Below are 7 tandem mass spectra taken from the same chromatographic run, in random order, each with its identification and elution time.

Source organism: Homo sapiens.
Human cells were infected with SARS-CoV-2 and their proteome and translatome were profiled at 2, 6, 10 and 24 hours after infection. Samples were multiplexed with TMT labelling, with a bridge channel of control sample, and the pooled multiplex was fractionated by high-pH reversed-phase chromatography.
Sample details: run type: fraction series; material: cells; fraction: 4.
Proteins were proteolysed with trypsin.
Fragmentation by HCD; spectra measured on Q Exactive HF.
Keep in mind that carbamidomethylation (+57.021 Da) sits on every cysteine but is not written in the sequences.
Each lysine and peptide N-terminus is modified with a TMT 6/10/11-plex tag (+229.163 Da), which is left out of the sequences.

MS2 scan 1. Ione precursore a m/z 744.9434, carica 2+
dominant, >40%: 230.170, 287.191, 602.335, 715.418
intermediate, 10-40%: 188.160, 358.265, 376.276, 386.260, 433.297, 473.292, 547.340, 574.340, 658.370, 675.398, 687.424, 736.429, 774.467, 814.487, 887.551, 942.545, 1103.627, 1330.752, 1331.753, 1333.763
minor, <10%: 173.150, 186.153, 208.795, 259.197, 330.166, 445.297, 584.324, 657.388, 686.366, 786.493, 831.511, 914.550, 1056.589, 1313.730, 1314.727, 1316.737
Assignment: GVSEIVQNGK, probability 99%
What each peak is: y1 at 376.276 | y2 at 433.297 | y3 at 547.340 | y4 at 675.398 | y5 at 774.467 | y6 at 887.551 | y8 at 1103.627 | b1 at 287.191 | b2 at 386.260 | b3 at 473.292 | b4 at 602.335 | b5 at 715.418 | b6 at 814.487 | b7 at 942.545 | b8 at 1056.589 | y4-H2O at 657.388 | y4-NH3 at 658.370 | b4-H2O at 584.324 | a1 at 259.197 | a2 at 358.265 | a3 at 445.297 | a4 at 574.340 | a5 at 687.424 | a6 at 786.493 | a7 at 914.550 | prec-NH3^2+ at 736.429 | int SEI at 330.166 | tag ion at 230.170
Retention time: 50.1 min

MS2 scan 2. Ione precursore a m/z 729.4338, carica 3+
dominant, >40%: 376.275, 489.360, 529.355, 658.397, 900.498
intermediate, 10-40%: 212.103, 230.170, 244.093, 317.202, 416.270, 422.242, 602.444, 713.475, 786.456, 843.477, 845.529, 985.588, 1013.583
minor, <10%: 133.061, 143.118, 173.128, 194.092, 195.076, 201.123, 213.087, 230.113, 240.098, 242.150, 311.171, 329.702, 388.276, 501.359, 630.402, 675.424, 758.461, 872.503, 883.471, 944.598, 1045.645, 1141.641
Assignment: SVIEQGGIQTVDQLIK, probability 99%
What each peak is: y1 at 376.275 | y2 at 489.360 | y3 at 602.444 | y5 at 845.529 | y6 at 944.598 | y7 at 1045.645 | b1 at 317.202 | b2 at 416.270 | b3 at 529.355 | b4 at 658.397 | b5 at 786.456 | b6 at 843.477 | b7 at 900.498 | b8 at 1013.583 | b9 at 1141.641 | y4-NH3 at 713.475 | b7-NH3 at 883.471 | a2 at 388.276 | a3 at 501.359 | a4 at 630.402 | a5 at 758.461 | a7 at 872.503 | a8 at 985.588 | int TV-CO at 173.128 | int TV at 201.123 | int QT-H2O at 212.103 | int QT at 230.113 | int IQ at 242.150 | int DQ at 244.093 | tag ion at 230.170
Retention time: 114.4 min

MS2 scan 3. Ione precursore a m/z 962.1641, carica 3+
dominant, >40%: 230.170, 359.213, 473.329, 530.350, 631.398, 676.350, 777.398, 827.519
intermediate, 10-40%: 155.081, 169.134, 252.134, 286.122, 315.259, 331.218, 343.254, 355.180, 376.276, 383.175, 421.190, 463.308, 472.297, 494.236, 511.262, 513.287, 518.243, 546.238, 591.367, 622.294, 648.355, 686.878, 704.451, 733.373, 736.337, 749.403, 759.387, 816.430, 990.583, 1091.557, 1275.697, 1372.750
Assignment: EPGYTPPGAGNQNPPGMYPVTGPK, probability 99%
What each peak is: y1 at 376.276 | y2 at 473.329 | y3 at 530.350 | y4 at 631.398 | y6 at 827.519 | y7 at 990.583 | y10 at 1275.697 | y11 at 1372.750 | y11^2+ at 686.878 | b1 at 359.213 | b3 at 513.287 | b4 at 676.350 | b5 at 777.398 | b5-H2O at 759.387 | a1 at 331.218 | a4 at 648.355 | a5 at 749.403 | int PG at 155.081 | int PPG at 252.134 | int PGM at 286.122 | int PPGM at 383.175 | int PPGAGN at 494.236 | int PPGMY at 546.238 | tag ion at 230.170
Retention time: 79.6 min

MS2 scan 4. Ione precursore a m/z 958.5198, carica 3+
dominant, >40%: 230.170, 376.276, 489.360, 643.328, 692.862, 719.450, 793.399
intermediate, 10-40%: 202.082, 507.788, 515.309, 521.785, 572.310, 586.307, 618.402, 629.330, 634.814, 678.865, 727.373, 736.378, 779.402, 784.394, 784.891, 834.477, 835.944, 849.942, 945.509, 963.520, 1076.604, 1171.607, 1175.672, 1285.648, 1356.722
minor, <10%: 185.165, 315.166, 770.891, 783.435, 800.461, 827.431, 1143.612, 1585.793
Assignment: WRVENQENVSNLVIEDTELK, probability 99%
What each peak is: y1 at 376.276 | y2 at 489.360 | y3 at 618.402 | y4 at 719.450 | y5 at 834.477 | y6 at 963.520 | y7 at 1076.604 | y8 at 1175.672 | b4 at 800.461 | b6^2+ at 521.785 | b7 at 1171.607 | b7^2+ at 586.307 | b8 at 1285.648 | b8^2+ at 643.328 | b9^2+ at 692.862 | b10^2+ at 736.378 | b11 at 1585.793 | b11^2+ at 793.399 | b12^2+ at 849.942 | y6-H2O at 945.509 | b4-NH3 at 783.435 | b8-NH3^2+ at 634.814 | b10-H2O^2+ at 727.373 | b11-H2O^2+ at 784.394 | b11-NH3^2+ at 784.891 | a7 at 1143.612 | int SN at 202.082 | int SNL at 315.166 | tag ion at 230.170
Retention time: 103.8 min

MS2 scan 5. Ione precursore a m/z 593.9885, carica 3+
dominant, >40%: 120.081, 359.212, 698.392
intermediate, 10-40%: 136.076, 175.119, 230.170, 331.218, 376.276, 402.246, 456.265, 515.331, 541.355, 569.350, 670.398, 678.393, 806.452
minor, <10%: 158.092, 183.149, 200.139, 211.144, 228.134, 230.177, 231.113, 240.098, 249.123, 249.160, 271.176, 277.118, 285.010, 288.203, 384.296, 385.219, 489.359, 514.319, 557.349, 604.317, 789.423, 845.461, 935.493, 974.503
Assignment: EPLEFEQYLNLR, probability 99%
What each peak is: y1 at 175.119 | y2 at 288.203 | y3 at 402.246 | y4 at 515.331 | y5 at 678.393 | y6 at 806.452 | y7 at 935.493 | b1 at 359.212 | b2 at 456.265 | b3 at 569.350 | b4 at 698.392 | b5 at 845.461 | b6 at 974.503 | y1-NH3 at 158.092 | y2-NH3 at 271.176 | y3-NH3 at 385.219 | y6-NH3 at 789.423 | a1 at 331.218 | a3 at 541.355 | a4 at 670.398 | int PL-CO at 183.149 | int LN-CO at 200.139 | int PL at 211.144 | int LN at 228.134 | int EF-CO at 249.123 | int EF at 277.118 | imm(F) at 120.081 | imm(Y) at 136.076 | tag ion at 230.170
Retention time: 121.6 min

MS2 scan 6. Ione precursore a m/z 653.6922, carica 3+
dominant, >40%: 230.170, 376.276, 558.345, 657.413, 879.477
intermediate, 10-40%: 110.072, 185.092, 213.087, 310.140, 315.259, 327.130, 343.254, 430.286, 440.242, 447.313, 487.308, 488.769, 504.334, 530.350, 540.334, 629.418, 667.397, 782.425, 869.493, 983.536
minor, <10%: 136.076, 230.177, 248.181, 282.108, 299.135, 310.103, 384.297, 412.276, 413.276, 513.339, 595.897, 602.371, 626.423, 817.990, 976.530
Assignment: LSQVPDNPPDYQK, probability 99%
What each peak is: y1 at 376.276 | y2 at 504.334 | y3 at 667.397 | y4 at 782.425 | y5 at 879.477 | y5^2+ at 440.242 | y6 at 976.530 | y6^2+ at 488.769 | b1 at 343.254 | b2 at 430.286 | b3 at 558.345 | b4 at 657.413 | b6 at 869.493 | b7 at 983.536 | y2-NH3 at 487.308 | b2-H2O at 412.276 | b3-H2O at 540.334 | a1 at 315.259 | a3 at 530.350 | a4 at 629.418 | int PD-CO at 185.092 | int PD at 213.087 | int PPD at 310.140 | int PDN at 327.130 | imm(Y) at 136.076 | tag ion at 230.170
Retention time: 63.5 min

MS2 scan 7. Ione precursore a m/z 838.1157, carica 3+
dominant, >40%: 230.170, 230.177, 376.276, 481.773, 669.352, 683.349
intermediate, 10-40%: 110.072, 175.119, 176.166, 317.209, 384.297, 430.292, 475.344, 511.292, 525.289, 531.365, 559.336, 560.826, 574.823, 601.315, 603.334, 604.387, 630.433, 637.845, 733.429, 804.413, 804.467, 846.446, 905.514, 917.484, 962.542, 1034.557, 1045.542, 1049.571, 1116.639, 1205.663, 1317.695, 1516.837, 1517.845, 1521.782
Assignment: KMEDSVGCLETAEEVK, probability 99%
What each peak is: y1 at 376.276 | y2 at 475.344 | y3 at 604.387 | y4 at 733.429 | y5 at 804.467 | y6 at 905.514 | y7 at 1034.557 | b4 at 962.542 | b4^2+ at 481.773 | b5 at 1049.571 | b5^2+ at 525.289 | b6^2+ at 574.823 | b7 at 1205.663 | b7^2+ at 603.334 | b8^2+ at 683.349 | b10^2+ at 804.413 | tag ion at 230.170
Retention time: 72.1 min